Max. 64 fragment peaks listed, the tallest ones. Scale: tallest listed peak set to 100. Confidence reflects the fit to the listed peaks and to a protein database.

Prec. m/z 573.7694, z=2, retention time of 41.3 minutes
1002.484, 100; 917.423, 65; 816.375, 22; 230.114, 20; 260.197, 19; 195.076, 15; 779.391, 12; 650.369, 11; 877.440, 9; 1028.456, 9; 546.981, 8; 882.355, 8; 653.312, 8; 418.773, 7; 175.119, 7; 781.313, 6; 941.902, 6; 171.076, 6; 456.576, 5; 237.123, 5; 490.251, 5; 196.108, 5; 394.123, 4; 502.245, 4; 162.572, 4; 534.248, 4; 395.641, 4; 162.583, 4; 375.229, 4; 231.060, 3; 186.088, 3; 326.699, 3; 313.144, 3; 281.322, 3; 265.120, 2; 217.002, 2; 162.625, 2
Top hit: TQTYYDDLK
Certainty: almost certain
Competing matches: -
Chemical formula: C51H75N11O19 | Calculated mass: 1145.5241 Da | Error: +0.2 ppm | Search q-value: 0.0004 | Protein: Amino acid transporter (LOC113043668, A0A6P6JH59) | Residues: 503-511 | Residues the ladder does not order: T1-Q2, L8-K9
Ion assignments:
mz,ion
917.423,y7
816.375,y6
230.114,b2
260.197,y2
1028.456,y8-NH3
653.312,y5
490.251,y4
394.123,int YDD
375.229,y3

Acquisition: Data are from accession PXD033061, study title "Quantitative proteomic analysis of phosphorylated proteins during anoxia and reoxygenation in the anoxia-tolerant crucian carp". Biological source: Carassius carassius. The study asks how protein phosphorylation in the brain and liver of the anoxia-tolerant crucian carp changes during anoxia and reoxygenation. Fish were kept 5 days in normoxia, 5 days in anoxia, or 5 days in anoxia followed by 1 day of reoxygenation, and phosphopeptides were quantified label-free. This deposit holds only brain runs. Sample details: material: brain; extract: phosphopeptides (TiO2 enrichment). Digestion enzyme: trypsin. MS/MS acquired on Q Exactive.